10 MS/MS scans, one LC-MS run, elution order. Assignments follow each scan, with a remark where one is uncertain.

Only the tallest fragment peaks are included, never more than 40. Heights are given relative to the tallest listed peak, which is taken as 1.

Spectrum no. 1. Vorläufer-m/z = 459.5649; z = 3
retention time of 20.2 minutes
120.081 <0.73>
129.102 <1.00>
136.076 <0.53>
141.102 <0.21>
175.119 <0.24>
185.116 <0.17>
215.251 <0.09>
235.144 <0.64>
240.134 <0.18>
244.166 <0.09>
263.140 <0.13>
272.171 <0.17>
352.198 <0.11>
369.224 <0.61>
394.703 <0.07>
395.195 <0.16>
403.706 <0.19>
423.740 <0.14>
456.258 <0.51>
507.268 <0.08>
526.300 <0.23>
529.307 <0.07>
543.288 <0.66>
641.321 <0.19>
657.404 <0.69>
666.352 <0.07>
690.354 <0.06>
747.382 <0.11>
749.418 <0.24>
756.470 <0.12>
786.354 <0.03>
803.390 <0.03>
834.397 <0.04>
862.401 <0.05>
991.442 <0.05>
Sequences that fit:
#1 KEKEN(deam)GFSSPPR (0.98)
Chemical formula: C59H93N17O21
Precursor mass error: -0.2 ppm
Explained intensity: 44%
Species: Mus musculus
Annotation:
120.081	immonium F
175.119	y1
185.116	y3++
240.134	b2-H2O
263.140	y5-H2O++
272.171	y2
352.198	y3-NH3
369.224	y3
456.258	y4
543.288	y5
690.354	y6
747.382	y7
834.397	b7
862.401	y8
991.442	y9

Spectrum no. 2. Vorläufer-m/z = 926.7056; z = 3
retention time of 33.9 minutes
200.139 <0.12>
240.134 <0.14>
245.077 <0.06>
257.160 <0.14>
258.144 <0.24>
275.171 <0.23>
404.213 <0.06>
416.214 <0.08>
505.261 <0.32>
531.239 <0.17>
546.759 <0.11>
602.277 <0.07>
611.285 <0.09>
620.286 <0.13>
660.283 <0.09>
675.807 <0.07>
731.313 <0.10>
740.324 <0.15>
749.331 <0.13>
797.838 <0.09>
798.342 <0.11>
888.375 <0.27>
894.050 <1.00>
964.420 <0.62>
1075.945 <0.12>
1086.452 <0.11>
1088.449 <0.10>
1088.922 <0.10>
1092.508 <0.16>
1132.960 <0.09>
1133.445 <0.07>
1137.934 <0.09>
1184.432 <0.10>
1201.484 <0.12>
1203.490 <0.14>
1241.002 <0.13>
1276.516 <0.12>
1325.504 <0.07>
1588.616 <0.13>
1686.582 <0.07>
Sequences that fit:
#1 KASEDES(ph)DLEDEEEKSQEDTEQK (0.95)
Chemical formula: C106H169N28O57P
Precursor mass error: +0.9 ppm
Explained intensity: 86%
Species: Mus musculus
Annotation:
200.139	b2
245.077	int(ED)
257.160	y2-H2O
258.144	y2-NH3
275.171	y2
404.213	y3
416.214	b4
505.261	y4
531.239	b5
546.759	y9++
602.277	y5-H2O
611.285	y10++
620.286	y5
660.283	b6
675.807	y11++
731.313	y6-H2O
740.324	y12++
749.331	y6
797.838	y13++
798.342	y13++ isotope
894.050	p-H3PO4+++
964.420	y8
1086.452	b10-H3PO4
1092.508	y9
1132.960	y19-H3PO4++
1184.432	b10
1201.484	b11-H3PO4
1203.490	b21-H3PO4++
1241.002	y21-H3PO4++
1276.516	y22-H3PO4++
1325.504	y22++
1588.616	b14-H3PO4
1686.582	b14

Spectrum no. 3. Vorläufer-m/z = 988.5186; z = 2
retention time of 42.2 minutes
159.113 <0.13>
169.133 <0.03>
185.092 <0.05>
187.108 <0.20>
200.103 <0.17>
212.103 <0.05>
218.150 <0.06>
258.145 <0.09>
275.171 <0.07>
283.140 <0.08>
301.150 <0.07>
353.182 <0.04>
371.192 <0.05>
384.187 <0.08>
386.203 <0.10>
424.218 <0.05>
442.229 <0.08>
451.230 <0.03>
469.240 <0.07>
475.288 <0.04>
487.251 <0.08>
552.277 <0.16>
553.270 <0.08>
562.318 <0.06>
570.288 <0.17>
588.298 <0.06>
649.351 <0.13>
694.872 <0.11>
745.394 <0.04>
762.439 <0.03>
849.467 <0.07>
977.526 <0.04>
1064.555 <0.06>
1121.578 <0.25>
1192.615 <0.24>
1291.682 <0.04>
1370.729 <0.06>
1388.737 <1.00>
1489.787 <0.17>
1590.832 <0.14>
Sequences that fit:
#1 SVAQTTPVAGSQSLSSGTVAK (0.75)
Annotation:
159.113	a2
187.108	b2
200.103	int(AQ)
218.150	y2
258.145	b3
283.140	int(AQT-H2O)
301.150	int(AQT)
386.203	b4
469.240	b5-H2O
475.288	y5
487.251	b5
562.318	y6
570.288	b6-H2O
588.298	b6
649.351	y7
694.872	y15++
745.394	y16++
762.439	y8
849.467	y9
977.526	y10
1064.555	y11
1121.578	y12
1192.615	y13
1291.682	y14
1370.729	y15-H2O
1388.737	y15
1489.787	y16
1590.832	y17

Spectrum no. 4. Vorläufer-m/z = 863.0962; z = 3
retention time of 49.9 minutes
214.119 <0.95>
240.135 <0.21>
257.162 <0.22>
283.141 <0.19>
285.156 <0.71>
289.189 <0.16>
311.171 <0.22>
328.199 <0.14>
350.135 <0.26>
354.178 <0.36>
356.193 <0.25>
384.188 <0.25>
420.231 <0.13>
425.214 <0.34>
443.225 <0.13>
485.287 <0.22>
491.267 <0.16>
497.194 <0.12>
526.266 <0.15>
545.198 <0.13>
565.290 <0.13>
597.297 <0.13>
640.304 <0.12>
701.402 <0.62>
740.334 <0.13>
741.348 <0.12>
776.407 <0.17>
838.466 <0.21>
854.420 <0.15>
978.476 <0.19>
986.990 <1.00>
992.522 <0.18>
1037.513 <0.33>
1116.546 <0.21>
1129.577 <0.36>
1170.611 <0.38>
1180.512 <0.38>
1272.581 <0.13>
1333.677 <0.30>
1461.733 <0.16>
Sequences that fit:
#1 AAAAASATPSAQQQYGFQHPLAMAAK (0.99)
Chemical formula: C113H175N33O35S
Precursor mass error: +0.7 ppm
Explained intensity: 66%
Species: Mus musculus
Peptide ends: one end was not made by the enzyme
Annotation:
214.119	b3
257.162	a4
285.156	b4
289.189	y3
328.199	a5
356.193	b5
384.188	int(PSAQ)
420.231	y4
425.214	b6-H2O
443.225	b6
491.267	y5
597.297	b8-H2O
640.304	int(PSAQQQ)
701.402	y7
838.466	y8
978.476	y18-NH3++
986.990	y18++
1037.513	y19++
1116.546	y21++
1170.611	y11
1333.677	y12
1461.733	y13

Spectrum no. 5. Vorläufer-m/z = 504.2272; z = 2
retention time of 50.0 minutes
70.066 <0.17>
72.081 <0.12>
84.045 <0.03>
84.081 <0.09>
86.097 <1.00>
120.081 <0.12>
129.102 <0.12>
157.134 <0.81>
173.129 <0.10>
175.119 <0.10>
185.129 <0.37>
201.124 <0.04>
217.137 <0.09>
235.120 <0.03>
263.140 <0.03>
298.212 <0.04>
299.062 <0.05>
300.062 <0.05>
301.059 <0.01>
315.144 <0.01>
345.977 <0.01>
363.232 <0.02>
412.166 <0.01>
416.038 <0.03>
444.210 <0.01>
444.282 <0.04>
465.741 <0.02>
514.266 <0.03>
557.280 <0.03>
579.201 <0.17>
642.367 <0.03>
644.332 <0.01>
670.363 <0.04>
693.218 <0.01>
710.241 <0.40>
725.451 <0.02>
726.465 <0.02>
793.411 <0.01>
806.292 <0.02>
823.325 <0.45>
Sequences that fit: no peptide assigned

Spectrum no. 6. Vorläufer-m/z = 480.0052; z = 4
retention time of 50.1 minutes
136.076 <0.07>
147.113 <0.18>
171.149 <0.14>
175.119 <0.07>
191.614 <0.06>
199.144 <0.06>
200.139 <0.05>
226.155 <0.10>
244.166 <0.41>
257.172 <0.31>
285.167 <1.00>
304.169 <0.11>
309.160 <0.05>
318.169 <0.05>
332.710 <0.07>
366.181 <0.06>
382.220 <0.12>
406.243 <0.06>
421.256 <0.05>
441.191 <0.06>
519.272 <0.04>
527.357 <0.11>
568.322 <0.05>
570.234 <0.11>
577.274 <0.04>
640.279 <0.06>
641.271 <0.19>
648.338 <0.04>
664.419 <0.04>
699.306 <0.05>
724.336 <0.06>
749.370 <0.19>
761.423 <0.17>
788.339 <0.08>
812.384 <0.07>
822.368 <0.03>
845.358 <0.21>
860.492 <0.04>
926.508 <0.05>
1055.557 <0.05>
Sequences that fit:
#1 RGAPPS(-h2o)SNIEDFHGLLPK (0.45)
#2 RGAPPSS(-h2o)NIEDFHGLLPK (0.45)
The peaks do not settle the modification site.
Annotation for the leading candidate:
147.113	y1
191.614	b4++
226.155	y2-H2O
244.166	y2
257.172	a3
285.167	b3
309.160	b7-H2O++
318.169	b7++
332.710	y6++
366.181	b8-H2O++
382.220	b4
406.243	y7++
421.256	int(HGLL)
519.272	y9-H2O++
527.357	y5
664.419	y6
724.336	b14++
749.370	b8
926.508	y8
1055.557	y9

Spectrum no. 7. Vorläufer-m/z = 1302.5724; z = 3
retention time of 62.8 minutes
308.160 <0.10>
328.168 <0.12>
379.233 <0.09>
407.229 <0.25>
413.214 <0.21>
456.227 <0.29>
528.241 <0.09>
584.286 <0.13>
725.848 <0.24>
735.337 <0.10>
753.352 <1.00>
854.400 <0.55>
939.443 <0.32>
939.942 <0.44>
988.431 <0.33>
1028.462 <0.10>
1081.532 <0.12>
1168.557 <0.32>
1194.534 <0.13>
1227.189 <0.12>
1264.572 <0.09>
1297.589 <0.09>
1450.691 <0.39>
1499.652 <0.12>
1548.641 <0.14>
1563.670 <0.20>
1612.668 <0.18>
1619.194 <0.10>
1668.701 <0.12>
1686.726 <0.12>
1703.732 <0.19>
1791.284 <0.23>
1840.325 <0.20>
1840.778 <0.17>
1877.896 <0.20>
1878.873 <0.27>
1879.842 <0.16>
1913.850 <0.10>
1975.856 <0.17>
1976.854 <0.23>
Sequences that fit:
#1 QVPVMQGAGMQGASMQGGSQPGGFS(ph)PGQSQVTPQDHEK (0.85)
Chemical formula: C158H250N49O59PS3
Precursor mass error: -0.4 ppm
Explained intensity: 66%
Species: Mus musculus
Annotation:
308.160	b3-NH3
328.168	int(PVM)
407.229	b4-NH3
413.214	y3
456.227	int(PVMQ)
528.241	y4
584.286	int(PVMQGA)
725.848	y13++
735.337	y6-H2O
753.352	y6
854.400	y7
939.443	y18-H3PO4++
939.942	y18-H3PO4++ isotope
988.431	y18++
1081.532	y9
1168.557	y10
1450.691	y13
1840.325	y37-H3PO4++
1975.856	y18
1976.854	y18 isotope

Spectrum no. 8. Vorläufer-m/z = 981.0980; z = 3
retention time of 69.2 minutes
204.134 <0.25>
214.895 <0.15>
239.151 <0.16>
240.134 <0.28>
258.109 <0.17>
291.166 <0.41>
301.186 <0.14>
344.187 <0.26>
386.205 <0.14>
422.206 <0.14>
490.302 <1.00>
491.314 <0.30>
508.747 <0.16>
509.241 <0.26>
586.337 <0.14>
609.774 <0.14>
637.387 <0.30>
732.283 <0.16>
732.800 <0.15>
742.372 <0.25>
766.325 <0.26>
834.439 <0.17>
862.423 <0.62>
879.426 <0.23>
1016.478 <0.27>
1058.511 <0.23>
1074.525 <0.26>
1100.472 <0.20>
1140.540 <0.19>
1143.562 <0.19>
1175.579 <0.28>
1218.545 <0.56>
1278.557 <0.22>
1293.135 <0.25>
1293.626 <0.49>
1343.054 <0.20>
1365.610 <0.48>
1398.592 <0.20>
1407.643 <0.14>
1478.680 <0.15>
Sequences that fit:
#1 KQEGEAVCAD(-h2o)FSP(ox)CLFSDHLEQSMSGK (0.40)
Annotation:
204.134	y2
239.151	b2-H2O
240.134	b2-NH3
258.109	int(QE)
291.166	y3
386.205	b3
422.206	y4
508.747	y9++
509.241	y5
609.774	y11++
742.372	b7
766.325	y7
879.426	y8
1016.478	y9
1100.472	y20++
1218.545	y11
1278.557	y24++
1343.054	y25++
1365.610	y12
1398.592	y26-NH3++
1478.680	y13

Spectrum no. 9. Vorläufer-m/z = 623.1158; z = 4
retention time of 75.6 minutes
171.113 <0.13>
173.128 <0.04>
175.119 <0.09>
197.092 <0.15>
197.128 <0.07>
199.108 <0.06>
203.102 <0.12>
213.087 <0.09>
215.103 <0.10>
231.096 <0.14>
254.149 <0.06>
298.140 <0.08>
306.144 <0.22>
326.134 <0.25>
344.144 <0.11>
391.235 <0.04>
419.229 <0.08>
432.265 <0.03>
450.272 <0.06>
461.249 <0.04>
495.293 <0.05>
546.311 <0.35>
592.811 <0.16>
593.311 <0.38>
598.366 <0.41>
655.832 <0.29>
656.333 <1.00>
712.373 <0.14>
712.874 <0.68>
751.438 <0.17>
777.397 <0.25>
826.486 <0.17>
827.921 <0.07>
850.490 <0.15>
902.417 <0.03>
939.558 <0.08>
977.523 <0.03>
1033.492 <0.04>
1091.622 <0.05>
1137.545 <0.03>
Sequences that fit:
#1 VAAPVGPVVPTPTVLPMGAPVPR(me)PR (0.35)
Annotation:
171.113	b2
175.119	y1
432.265	y8++
495.293	b6
546.311	y10++
751.438	y14++
850.490	y16++
1091.622	y10

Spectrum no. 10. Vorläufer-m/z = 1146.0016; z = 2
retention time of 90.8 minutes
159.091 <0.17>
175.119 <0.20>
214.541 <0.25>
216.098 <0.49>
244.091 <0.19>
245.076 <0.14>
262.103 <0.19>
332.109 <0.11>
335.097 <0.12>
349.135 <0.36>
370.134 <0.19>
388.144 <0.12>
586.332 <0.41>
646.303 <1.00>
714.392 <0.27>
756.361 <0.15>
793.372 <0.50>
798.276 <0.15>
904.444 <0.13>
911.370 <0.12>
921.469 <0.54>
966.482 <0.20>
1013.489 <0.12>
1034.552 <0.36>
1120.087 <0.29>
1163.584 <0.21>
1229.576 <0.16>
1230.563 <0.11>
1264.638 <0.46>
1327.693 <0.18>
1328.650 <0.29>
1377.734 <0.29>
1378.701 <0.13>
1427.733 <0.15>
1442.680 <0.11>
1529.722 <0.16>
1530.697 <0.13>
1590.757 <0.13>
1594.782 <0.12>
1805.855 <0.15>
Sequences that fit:
#1 SGSSS(ph)PDSEITELKFPSISQD (0.70)
#2 SGSS(ph)SPDSEITELKFPSISQD (0.15)
#3 SGS(ph)SSPDSEITELKFPSISQD (0.05)
The peaks do not settle the modification site.
Species: Mus musculus
Annotation for the leading candidate:
216.098	int(SQ)
244.091	y2-H2O
245.076	y2-NH3
262.103	y2
332.109	y3-NH3
349.135	y3
388.144	b5-H3PO4
646.303	y6
793.372	y7
904.444	y8-NH3
921.469	y8
1034.552	y9
1163.584	y10
1264.638	y11
1377.734	y12

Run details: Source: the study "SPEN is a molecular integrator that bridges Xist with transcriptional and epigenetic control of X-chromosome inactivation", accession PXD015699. Organism: Mus musculus. Recorded for this sample: material: nuclear extract; extract: GFP-trap immunoprecipitate. The proteins were cleaved with trypsin. Precursors were fragmented using HCD; instrument: Q Exactive HF-X.